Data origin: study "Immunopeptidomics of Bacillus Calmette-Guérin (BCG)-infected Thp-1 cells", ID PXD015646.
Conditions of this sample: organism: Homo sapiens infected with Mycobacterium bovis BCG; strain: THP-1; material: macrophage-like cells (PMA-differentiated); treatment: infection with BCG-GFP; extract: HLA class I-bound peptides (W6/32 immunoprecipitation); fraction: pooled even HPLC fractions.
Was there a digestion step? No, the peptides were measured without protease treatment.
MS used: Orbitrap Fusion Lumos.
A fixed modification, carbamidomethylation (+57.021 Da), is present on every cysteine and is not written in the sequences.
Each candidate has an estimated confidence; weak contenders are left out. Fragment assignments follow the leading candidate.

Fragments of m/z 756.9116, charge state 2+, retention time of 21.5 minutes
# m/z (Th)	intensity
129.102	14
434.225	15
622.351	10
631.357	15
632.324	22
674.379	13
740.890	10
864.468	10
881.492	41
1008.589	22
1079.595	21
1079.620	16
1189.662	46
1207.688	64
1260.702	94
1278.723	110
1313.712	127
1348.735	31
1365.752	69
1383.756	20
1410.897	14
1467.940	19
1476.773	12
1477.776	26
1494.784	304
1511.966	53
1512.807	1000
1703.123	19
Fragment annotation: 1512.81: precursor, 1313.71: y12, 1278.72: b12, 1260.70: b12-H2O, 1365.75: b13, 1207.69: b11, 881.49: b8, 1348.74: b13-NH3, 632.32: y6, 1079.60: b10, 631.36: b12-NH3^2+, 434.23: y4, 674.38: b13-H2O^2+, 864.47: b8-NH3
Plausible peptides:
1) QAPKRTQAPTKASE (confidence 0.90)
Modifications: none | Molecular formula: C63H109N21O22 | Monoisotopic mass: 1511.8056 Da | Intensity explained: 74% | Bond coverage: 6 of 13 | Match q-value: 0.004 | From protein: Large ribosomal subunit protein eL29 (RPL29, P47914) | Location: 146-159 | Order taken from the database: Q1-A2, P3-A8, P9-T10